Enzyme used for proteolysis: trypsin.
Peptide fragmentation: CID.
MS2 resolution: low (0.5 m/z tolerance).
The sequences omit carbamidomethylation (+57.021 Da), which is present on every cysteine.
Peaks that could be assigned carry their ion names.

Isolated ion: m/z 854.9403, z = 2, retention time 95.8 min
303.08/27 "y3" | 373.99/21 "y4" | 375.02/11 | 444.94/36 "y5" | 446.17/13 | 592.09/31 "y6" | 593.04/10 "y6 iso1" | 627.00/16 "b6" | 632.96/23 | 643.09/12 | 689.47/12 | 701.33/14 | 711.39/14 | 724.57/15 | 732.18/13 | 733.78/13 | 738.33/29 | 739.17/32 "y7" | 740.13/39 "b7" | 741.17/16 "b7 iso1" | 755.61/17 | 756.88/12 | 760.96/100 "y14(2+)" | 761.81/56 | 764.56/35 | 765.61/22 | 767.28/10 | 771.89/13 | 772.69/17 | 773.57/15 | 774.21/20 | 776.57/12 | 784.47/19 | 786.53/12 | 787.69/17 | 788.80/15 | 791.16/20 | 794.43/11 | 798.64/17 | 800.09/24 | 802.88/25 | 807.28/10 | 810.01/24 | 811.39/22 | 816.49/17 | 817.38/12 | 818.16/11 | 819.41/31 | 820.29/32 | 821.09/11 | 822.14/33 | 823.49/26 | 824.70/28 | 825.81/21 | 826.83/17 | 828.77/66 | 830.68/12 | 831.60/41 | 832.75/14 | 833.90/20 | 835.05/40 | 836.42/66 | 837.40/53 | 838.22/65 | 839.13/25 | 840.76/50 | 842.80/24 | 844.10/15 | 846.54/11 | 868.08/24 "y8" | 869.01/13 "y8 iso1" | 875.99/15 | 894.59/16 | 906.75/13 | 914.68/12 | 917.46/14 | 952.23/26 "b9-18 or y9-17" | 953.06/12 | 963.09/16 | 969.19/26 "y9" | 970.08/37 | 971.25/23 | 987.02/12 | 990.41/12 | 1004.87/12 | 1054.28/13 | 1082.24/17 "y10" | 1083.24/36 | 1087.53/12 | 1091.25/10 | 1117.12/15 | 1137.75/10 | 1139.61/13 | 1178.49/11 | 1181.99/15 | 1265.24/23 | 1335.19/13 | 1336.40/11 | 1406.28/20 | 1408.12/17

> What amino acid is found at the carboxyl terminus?
Arginine, written R.

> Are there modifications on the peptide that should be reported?
The answer is no.

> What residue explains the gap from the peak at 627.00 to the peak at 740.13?
The gap equals 113.13 and corresponds to leucine or isoleucine (L/I), which has a residue mass of 113.08.

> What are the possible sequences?
GMPLEVITEFFAAGAR (0.99)

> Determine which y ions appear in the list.
y3, y4, y5, y6, y7, y8, y9, y10 and y14.

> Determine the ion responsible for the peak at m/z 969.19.
m/z 969.19 is assigned as y9, that is, the last 9 residues (TEFFAAGAR), charge 1+.